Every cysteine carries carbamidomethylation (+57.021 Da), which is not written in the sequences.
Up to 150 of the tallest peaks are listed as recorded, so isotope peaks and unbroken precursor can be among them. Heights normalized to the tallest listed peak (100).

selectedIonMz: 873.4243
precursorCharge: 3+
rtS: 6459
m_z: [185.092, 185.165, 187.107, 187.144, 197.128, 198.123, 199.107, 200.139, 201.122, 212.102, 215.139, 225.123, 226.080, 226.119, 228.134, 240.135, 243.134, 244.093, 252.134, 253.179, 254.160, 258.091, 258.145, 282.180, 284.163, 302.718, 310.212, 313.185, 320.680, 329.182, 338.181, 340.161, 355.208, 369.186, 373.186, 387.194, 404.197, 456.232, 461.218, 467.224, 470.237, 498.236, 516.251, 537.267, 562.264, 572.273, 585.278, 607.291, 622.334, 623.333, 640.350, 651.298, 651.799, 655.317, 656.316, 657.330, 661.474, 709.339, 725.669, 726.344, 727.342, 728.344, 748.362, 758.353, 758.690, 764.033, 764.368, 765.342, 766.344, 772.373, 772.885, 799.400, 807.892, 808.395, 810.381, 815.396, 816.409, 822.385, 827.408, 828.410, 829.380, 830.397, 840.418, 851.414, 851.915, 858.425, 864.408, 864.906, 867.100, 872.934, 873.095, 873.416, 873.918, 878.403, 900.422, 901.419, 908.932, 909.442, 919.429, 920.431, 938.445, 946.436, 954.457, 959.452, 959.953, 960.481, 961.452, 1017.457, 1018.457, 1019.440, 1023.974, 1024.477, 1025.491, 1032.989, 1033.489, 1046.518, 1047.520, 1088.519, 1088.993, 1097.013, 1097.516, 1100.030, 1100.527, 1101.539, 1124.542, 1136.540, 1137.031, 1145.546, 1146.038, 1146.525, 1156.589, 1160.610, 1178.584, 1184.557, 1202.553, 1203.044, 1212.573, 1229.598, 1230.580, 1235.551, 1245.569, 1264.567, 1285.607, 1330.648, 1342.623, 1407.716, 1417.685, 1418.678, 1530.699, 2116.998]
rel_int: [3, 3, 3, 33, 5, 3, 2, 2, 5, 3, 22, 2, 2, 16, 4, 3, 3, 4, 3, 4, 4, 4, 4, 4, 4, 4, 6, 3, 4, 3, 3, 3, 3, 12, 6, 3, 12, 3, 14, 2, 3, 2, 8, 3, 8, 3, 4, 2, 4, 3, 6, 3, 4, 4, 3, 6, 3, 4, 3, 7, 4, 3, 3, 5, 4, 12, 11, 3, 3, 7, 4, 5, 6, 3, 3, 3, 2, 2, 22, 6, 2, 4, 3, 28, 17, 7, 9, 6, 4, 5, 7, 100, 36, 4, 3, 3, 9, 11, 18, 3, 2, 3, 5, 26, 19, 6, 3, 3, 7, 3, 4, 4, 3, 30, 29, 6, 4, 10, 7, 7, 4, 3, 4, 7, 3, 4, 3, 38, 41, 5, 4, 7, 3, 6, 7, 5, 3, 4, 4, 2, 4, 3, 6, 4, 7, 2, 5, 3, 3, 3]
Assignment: TLNPQFTDSATEATVICEPRPDR
P(correct): 0.99
Molecular formula: C110H176N32O40S | Calculated monoisotopic mass: 2617.2442 Da | Precursor error: +2.6 ppm | Intensity explained: 55% | Protein match: Endo/exonuclease/phosphatase domain-containing protein (CELE_T08B6.4, O44527) | Residues whose order the peaks leave open: T1-L2, T11-E12, A13-E18, P19-R20, P21-R23
Peak labels:
- a2, 187.144
- b2-H2O, 197.128
- PQ-CO internal, 198.123
- LN-CO internal, 200.139
- TV internal, 201.122
- NP internal, 212.102
- b2, 215.139
- PQ internal, 226.119
- LN internal, 228.134
- PR internal, 254.160
- y5++, 320.680
- b3, 329.182
- NPQ internal, 340.161
- y3-H2O, 369.186
- PQF internal, 373.186
- y3, 387.194
- b5-NH3, 537.267
- y5-H2O, 622.334
- y5-H2O iso1, 623.333
- y5, 640.350
- y11++, 657.330
- y20+++, 764.033
- y20+++ iso1, 764.368
- y13++, 772.373
- y14-NH3++, 799.400
- y14++, 807.892
- y14++ iso1, 808.395
- y15++, 851.414
- y15++ iso1, 851.915
- p+++, 873.416
- b8-NH3, 900.422
- b8-NH3 iso1, 901.419
- y16++, 908.932
- y16++ iso1, 909.442
- y17++, 959.452
- y17++ iso1, 959.953
- y18-H2O++, 1023.974
- y18-H2O++ iso1, 1024.477
- y18++, 1032.989
- y18++ iso1, 1033.489
- y19-NH3++, 1088.519
- y19++, 1097.013
- y19++ iso1, 1097.516
- y9-NH3, 1124.542
- y20-H2O++, 1136.540
- y20++, 1145.546
- y20++ iso1, 1146.038
- y21++, 1202.553

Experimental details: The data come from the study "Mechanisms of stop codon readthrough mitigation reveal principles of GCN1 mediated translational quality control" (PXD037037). Species listed for the study: Caenorhabditis elegans and Homo sapiens. Digestion protease: trypsin. Note that the data were acquired on Q Exactive HF with HCD fragmentation.